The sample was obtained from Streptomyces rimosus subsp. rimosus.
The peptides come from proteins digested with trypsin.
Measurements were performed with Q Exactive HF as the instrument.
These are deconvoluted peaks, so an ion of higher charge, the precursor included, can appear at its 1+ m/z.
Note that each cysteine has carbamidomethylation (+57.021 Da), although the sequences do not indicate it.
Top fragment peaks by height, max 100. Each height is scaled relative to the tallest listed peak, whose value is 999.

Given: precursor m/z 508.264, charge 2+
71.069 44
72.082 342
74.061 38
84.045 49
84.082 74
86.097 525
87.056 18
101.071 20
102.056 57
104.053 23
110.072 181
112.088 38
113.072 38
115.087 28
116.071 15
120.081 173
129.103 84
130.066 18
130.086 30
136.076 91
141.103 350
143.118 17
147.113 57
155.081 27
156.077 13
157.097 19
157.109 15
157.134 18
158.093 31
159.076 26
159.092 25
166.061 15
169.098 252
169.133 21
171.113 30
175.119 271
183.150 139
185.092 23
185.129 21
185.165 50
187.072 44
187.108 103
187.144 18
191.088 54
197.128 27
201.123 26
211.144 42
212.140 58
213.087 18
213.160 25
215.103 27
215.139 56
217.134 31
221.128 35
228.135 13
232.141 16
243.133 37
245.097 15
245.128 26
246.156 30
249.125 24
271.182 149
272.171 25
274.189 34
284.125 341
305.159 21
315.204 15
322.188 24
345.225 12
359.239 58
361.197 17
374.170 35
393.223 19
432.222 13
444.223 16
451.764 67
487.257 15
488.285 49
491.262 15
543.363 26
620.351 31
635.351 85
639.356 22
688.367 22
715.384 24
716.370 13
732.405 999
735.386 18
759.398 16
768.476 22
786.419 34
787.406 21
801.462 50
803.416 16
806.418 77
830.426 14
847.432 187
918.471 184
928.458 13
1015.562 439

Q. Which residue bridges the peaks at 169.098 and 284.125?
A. Spacing 115.027 -> aspartate (D), residue mass 115.027.

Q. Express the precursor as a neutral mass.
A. It is 1014.513 Da, since (m/z − 1.00728) × 2 gives that value.

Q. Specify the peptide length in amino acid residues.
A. Length: 9 residues.

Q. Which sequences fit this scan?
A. PADPFELAR, 0.99

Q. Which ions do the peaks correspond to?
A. 732.405 = y(6), 86.097 = L/I immonium, 141.103 = a(2), 284.125 = b(3), 175.119 = y(1), 169.098 = b(2), 847.432 = y(7), 918.471 = y(8), 120.081 = F immonium, 635.351 = y(5), 359.239 = y(3), 102.056 = E immonium, 215.139 = EL-CO internal, 84.045 = E-H2O immonium, 488.285 = y(4), 187.072 = AD internal, 112.088 = R-NH3 immonium, 243.133 = EL internal, 374.170 = PFE internal, 217.134 = PF-CO internal, 158.093 = y(1)-NH3, 246.156 = y(2), 245.128 = PF internal, 159.076 = AD-CO internal, 715.384 = y(6)-NH3, 185.092 = DP-CO internal, 185.129 = LA internal, 213.087 = DP internal, 157.134 = LA-CO internal, 157.109 = y(1)-H2O, 487.257 = PFEL internal

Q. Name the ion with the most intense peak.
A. m/z 732.405 = y(6); the last 6 residues (PFELAR), charge 1+.

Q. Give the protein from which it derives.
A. D-glycero-beta-D-manno-heptose 1-phosphate adenylyltransferase (hldE, A0ABY3YXY9), residues 309 to 317.